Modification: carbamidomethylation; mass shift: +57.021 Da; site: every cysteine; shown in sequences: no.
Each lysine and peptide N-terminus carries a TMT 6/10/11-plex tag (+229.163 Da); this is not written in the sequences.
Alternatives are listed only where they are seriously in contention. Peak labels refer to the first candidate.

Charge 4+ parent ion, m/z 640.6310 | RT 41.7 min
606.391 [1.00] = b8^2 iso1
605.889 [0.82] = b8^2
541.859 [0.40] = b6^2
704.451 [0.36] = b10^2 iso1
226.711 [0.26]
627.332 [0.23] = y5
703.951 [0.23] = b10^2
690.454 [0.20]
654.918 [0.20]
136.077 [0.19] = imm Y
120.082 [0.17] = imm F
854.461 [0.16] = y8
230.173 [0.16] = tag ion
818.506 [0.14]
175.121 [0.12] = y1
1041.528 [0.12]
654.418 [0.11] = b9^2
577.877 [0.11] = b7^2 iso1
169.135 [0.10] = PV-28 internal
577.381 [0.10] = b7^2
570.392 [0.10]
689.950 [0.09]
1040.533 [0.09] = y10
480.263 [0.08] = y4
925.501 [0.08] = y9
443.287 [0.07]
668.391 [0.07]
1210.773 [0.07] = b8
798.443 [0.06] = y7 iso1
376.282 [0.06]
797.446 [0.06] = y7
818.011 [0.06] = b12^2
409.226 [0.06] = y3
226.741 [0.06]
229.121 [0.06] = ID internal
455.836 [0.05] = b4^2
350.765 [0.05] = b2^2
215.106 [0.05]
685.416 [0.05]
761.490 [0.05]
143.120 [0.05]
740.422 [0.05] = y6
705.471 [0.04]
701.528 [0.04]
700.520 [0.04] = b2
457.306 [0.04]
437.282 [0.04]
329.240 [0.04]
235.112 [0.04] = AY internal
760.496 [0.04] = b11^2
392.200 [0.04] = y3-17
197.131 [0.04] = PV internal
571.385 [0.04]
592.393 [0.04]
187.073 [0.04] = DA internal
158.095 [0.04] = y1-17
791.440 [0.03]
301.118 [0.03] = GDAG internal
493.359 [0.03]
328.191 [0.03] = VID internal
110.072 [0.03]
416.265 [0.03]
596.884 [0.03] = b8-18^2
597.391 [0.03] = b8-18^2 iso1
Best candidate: LKPIGDAGPVIDAGGIFAYAR 0.65; alternatively LKPLGDAGPVIDAGGIFAYAR 0.35
The sequence fits with Ile and with Leu.

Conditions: The sample derives from Arabidopsis thaliana. Conditions of this sample: material: whole seedlings. Cleavage enzyme: trypsin. Precursors were fragmented using HCD; instrument: Q Exactive.